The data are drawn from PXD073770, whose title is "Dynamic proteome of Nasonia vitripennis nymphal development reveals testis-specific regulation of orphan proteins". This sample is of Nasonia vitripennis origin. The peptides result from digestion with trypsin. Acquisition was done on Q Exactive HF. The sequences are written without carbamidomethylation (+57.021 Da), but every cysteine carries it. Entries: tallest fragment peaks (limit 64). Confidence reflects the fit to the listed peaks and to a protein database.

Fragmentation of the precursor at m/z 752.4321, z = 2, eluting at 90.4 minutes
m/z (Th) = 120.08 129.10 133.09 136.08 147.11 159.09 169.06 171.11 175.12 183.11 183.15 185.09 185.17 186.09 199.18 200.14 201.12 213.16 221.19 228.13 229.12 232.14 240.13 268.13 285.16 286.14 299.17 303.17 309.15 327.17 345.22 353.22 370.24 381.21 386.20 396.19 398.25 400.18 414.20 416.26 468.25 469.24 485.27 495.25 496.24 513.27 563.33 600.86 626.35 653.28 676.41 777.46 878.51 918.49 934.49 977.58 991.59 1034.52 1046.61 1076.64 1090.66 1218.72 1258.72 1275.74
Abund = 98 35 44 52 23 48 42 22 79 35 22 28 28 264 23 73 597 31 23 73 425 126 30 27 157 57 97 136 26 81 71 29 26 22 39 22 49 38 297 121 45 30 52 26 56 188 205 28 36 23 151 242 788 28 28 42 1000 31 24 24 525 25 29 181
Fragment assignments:
* 175.12 = y1 +R
* 232.14 = y2 +G
* 345.22 = y3 +L
* 416.26 = y4 +A
* 563.33 = y5 +F
* 676.41 = y6 +L
* 777.46 = y7 +T
* 878.51 = y8 +T
* 991.59 = y9 +I
* 1090.66 = y10 +V
* 1218.72 = y11 +Q
* 1275.74 = y12 +G
* 229.12 = b2 +DI
* 286.14 = b3 +G
* 414.20 = b4 +Q
* 513.27 = b5 +V
* 626.35 = b6 +I
* 600.86 = y11-H2O^2
* 1258.72 = y12-NH3
* 268.13 = b3-H2O
* 396.19 = b4-H2O
* 495.25 = b5-H2O
* 496.24 = b5-NH3
* 201.12 = a2
* 386.20 = a4
* 485.27 = a5
* 171.11 = internal IG
* 185.17 = internal VI-CO
* 186.09 = internal GQ
* 200.14 = internal QV-CO
* 213.16 = internal VI
* 228.13 = internal QV
* 285.16 = internal GQV
* 299.17 = internal IGQ
* 120.08 = immonium F
Peptide call: DIGQVITTLFALGR
Estimated confidence: secure, 99%
Modifications: none; Theoretical neutral mass: 1502.8457 Da; Error: +2.6 ppm; Share of listed intensity explained: 85%; Bonds covered: 12 of 13; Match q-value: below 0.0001; Protein: Calponin (100114168, A0A7M7LIR2); Taxon: Nasonia vitripennis; Precursor neutral mass: 1502.850 Da; Residues the ladder does not order: D1-I2